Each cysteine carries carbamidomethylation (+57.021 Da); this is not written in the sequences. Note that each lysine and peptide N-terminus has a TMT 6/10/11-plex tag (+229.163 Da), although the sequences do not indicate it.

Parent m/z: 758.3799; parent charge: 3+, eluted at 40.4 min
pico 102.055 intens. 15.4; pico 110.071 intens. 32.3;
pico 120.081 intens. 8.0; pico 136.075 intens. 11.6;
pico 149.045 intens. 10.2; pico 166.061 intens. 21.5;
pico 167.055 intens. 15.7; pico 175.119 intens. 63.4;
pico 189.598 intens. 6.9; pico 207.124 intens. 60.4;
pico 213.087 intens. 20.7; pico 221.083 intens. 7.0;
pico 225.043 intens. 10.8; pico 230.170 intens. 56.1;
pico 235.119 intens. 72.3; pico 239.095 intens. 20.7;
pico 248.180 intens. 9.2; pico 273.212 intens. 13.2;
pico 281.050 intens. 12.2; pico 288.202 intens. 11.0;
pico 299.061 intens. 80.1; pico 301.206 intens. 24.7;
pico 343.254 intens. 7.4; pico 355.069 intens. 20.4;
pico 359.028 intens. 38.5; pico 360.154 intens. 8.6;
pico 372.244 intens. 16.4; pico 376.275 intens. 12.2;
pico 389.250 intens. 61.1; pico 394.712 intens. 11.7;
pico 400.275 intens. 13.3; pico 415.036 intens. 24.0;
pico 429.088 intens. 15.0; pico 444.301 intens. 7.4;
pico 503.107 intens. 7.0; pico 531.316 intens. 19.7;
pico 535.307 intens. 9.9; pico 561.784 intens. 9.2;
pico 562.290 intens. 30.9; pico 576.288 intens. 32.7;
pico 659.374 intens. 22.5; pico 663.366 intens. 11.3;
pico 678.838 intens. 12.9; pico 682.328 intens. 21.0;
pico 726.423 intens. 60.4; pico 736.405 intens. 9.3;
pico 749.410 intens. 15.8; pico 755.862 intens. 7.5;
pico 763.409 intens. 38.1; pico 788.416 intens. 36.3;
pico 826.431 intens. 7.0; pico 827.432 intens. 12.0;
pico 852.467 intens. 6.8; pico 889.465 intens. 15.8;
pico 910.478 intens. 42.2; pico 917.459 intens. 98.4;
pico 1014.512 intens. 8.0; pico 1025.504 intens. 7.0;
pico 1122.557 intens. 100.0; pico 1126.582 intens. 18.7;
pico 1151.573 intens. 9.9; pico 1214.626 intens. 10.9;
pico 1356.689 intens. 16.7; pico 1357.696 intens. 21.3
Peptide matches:
1) GIMQEEPHPDFPGVSTFR (confident)
Calculated mass: 2272.1149 Da
Precursor mass error: +1.3 ppm
Matched intensity: 44%
Taxon: Oceanidesulfovibrio marinus
Observed mass: 2272.118 Da
Peptide ends: one end was not made by the enzyme
Stretches of unproven order: G1-I2, P12-F17
Labelled peaks:
y1 +R 175.119
y7 763.409
y8 +F 910.478
y9 +D 1025.504
y10 +P 1122.557
y10^2 561.784
y12^2 +PH 678.838
b2 +GI 400.275
b3 +M 531.316
b4 +Q 659.374
b5 +E 788.416
b6 +E 917.459
b7 +P 1014.512
b8 +H 1151.573
b8^2 576.288
b10^2 +PD 682.328
b11^2 +F 755.862
a6 889.465
int. PDF 360.154
imm. E 102.055
imm. H 110.071
imm. F 120.081
whole tag 230.170

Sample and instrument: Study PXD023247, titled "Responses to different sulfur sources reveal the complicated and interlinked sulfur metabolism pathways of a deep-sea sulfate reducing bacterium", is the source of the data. Sample source (organism): Oceanidesulfovibrio marinus. Sample conditions: run type: fraction series; strain: CS1; material: cells. The proteins underwent trypsin digestion. Which instrument and fragmentation? Q Exactive Plus and HCD.